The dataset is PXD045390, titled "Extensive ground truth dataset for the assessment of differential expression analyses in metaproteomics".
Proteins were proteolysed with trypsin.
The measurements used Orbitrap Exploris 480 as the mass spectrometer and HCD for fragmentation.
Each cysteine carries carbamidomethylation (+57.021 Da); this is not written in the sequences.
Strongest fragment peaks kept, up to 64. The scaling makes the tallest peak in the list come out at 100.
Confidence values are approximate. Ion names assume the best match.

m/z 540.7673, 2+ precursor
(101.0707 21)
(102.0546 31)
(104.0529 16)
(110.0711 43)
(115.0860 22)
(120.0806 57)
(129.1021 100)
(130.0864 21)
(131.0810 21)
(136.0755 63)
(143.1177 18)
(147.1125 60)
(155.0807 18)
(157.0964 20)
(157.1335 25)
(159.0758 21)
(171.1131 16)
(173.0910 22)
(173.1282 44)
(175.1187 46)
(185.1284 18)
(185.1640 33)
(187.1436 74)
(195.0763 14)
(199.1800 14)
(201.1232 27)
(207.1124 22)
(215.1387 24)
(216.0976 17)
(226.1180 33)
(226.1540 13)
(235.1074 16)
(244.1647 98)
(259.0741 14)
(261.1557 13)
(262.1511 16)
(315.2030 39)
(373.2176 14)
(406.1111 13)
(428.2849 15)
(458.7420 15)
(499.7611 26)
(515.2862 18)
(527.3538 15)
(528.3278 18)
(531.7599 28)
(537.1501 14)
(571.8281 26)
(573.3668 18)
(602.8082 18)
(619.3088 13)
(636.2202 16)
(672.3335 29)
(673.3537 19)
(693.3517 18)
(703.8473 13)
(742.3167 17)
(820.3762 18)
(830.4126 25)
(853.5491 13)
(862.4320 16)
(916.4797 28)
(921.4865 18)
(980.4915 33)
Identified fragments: 147.11 -> y1 +K, 244.16 -> y2 +P, 315.20 -> y3 +A, 428.28 -> y4 +L, 527.35 -> y5 +V, 129.10 -> y1-H2O, 130.09 -> y1-NH3, 226.15 -> y2-H2O, 259.07 -> b2-NH3, 406.11 -> b3-NH3, 537.15 -> b4-NH3, 636.22 -> b5-NH3, 101.07 -> a1, 531.76 -> parent-H2O^2+, 104.05 -> M immonium
Sequence: QM[Oxidation]M[Oxidation]MVLAPK
Probability: 80%
Lower-ranked matches: QM[Oxidation]MM[Oxidation]VLAPK - 15%